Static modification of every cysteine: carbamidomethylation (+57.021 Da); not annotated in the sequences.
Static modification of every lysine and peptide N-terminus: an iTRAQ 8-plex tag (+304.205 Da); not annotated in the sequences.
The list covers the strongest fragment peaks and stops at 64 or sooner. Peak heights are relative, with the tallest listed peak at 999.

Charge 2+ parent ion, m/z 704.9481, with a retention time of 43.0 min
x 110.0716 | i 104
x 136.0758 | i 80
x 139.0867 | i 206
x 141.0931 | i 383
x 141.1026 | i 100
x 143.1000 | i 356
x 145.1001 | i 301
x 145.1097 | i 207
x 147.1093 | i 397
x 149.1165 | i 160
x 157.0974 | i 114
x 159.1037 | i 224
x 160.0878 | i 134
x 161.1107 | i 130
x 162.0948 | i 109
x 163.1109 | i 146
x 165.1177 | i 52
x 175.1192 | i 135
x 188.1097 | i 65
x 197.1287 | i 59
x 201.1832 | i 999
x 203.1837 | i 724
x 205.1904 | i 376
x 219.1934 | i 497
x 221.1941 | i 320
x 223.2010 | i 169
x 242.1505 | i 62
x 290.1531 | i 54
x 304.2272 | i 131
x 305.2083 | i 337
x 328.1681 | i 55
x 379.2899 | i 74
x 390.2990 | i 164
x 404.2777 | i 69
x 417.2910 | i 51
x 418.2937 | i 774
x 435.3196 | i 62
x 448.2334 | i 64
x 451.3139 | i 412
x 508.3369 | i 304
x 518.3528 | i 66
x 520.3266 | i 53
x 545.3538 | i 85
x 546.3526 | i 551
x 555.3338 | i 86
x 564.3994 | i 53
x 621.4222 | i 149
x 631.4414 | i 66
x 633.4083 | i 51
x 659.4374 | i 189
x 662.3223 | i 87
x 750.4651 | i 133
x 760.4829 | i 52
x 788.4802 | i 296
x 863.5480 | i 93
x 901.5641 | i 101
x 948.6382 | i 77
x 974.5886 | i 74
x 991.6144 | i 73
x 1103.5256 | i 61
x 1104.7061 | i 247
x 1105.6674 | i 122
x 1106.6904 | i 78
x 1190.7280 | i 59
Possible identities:
#1 LQIELGK (confidence 0.50)
#2 LQIEIGK (confidence 0.50)
The sequence fits with Ile and with Leu.
Observed mass: 1407.882 Da
Fragment annotation (best match): a1 (390.2990); b1 (418.2937); y1 (451.3139); y2 (508.3369); b2 (546.3526); y3 (621.4222); a3 (631.4414); b3 (659.4374); y4 (750.4651); a4 (760.4829); b4 (788.4802); y5 (863.5480); b5 (901.5641); y6-17 (974.5886); y6 (991.6144)

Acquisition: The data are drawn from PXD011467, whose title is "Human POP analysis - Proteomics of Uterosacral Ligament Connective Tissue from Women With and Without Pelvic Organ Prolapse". organism=Homo sapiens. Sample conditions: material: uterosacral ligament connective tissue. enzyme=trypsin. Instrument | Q Exactive.